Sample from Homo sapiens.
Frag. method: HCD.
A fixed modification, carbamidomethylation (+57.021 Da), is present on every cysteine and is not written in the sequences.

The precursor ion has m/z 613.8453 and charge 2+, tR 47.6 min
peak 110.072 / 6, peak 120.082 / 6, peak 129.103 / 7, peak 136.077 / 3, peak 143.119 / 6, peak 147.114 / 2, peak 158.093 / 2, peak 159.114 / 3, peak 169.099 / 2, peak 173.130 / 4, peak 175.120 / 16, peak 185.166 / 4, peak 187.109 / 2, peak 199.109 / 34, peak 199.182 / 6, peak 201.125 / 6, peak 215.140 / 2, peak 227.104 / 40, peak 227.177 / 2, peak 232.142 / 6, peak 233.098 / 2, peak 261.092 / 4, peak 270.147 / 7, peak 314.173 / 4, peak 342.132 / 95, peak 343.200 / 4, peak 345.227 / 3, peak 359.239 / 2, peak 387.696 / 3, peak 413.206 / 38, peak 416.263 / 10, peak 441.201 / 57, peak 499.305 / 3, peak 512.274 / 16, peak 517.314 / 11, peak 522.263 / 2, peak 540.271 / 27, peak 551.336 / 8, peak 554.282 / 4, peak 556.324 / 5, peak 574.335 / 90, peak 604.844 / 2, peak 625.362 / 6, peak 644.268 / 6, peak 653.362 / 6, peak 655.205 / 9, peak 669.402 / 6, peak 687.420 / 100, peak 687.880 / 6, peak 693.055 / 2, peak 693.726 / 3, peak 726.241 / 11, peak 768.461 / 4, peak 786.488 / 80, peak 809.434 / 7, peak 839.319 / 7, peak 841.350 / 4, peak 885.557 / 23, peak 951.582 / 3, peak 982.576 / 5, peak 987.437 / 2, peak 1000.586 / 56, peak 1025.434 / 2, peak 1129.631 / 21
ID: PEDVVLGTAIGR (high)
Mass error: +7.7 ppm | Explained intensity: 81% | Bonds covered: 11 of 11 | Measured neutral mass: 1225.676 Da | Stretches of unproven order: none
Fragment assignments: 158.093 -> y_1-NH3, 175.120 -> y_1, 199.109 -> a_2, 227.104 -> b_2, 232.142 -> y_2, 314.173 -> internal-DVV, 342.132 -> b_3, 343.200 -> internal-LGTA, 345.227 -> y_3, 413.206 -> a_4, 416.263 -> y_4, 441.201 -> b_4, 499.305 -> y_5-H2O, 512.274 -> a_5, 517.314 -> y_5, 522.263 -> b_5-H2O, 540.271 -> b_5, 556.324 -> y_6-H2O, 574.335 -> y_6, 604.844 -> precursor-H2O^2, 687.420 -> y_7, 786.488 -> y_8, 885.557 -> y_9, 982.576 -> y_10-H2O, 1000.586 -> y_10, 1129.631 -> y_11